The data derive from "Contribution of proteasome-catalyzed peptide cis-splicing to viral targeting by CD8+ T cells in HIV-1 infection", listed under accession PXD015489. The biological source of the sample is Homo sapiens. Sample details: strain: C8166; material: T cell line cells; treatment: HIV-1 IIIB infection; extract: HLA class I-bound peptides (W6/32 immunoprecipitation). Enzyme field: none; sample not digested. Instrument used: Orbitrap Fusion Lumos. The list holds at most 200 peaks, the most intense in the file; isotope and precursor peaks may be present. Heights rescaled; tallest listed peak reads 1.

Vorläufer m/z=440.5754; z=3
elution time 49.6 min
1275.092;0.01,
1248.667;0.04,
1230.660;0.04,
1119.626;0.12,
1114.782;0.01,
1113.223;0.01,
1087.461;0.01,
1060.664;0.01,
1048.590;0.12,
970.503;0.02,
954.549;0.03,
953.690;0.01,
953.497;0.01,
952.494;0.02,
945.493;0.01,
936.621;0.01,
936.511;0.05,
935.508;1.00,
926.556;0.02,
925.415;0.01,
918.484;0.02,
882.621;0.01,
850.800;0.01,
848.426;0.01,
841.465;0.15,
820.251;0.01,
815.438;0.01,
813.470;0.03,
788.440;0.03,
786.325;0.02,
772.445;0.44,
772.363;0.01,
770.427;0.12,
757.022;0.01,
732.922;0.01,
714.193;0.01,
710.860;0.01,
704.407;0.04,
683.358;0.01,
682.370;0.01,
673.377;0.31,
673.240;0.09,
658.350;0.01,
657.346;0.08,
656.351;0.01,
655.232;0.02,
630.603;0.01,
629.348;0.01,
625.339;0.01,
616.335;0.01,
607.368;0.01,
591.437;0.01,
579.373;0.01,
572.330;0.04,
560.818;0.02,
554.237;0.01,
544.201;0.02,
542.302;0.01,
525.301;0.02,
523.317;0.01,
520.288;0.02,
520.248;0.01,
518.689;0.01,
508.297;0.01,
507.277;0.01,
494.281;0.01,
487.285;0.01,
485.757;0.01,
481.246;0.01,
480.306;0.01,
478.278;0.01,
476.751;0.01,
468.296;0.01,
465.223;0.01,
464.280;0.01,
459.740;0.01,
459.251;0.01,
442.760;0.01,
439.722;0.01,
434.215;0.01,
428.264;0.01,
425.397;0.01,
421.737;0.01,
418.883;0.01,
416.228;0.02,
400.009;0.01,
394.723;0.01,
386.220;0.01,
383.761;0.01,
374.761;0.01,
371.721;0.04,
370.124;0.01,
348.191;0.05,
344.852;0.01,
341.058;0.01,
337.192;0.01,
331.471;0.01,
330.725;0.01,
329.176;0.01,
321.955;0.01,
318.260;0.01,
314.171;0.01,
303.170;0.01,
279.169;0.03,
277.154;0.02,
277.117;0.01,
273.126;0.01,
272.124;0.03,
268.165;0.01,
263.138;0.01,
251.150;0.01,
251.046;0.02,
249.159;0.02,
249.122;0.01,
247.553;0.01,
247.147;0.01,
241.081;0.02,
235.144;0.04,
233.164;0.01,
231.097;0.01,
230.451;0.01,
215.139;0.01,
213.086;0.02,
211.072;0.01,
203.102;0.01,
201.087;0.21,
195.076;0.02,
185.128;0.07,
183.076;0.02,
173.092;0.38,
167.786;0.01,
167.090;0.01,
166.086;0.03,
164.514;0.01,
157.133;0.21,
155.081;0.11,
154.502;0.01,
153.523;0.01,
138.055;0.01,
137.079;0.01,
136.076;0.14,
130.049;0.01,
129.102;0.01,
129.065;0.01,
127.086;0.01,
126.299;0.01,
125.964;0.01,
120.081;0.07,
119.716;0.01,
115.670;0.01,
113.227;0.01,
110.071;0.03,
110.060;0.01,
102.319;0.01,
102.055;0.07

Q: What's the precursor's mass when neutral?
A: Multiplying (m/z − 1.00728) by 3 gives a neutral mass of 1318.704 Da.

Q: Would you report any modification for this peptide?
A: Negative.

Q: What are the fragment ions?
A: y1 166.086; y2 279.169; y3 416.228; y4 572.330; y5 673.377; y5^2 337.192; y6 772.445; y7 935.508; y8 1048.590; y9 1119.626; y10 1248.667; b2 201.087; b3 272.124; y5-NH3 656.351; y7-NH3 918.484; y7-H2O^2 459.251; y7-NH3^2 459.740; y10-H2O 1230.660; b2-H2O 183.076; a2 173.092; int AI-CO 157.133; int AI 185.128; int YV-CO 235.144; int IY-CO 249.159; int HL 251.150; int YV 263.138; int IY 277.154; int EAI 314.171; int AIY 348.191; int VTRH 494.281; int TRHL 508.297; int YVTR 520.288; Imm-E 102.055; Imm-H 110.071; Imm-F 120.081; Imm-Y 136.076; Imm-Y iso1 137.079; y1 iso1 167.090; b3 iso1 273.126; y7 iso1 936.511

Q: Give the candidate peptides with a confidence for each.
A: AEAIYVTRHLF
Conf.: near certain

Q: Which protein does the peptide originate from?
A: Nucleoporin Nup43 (NUP43, Q8NFH3), residues 369 to 379.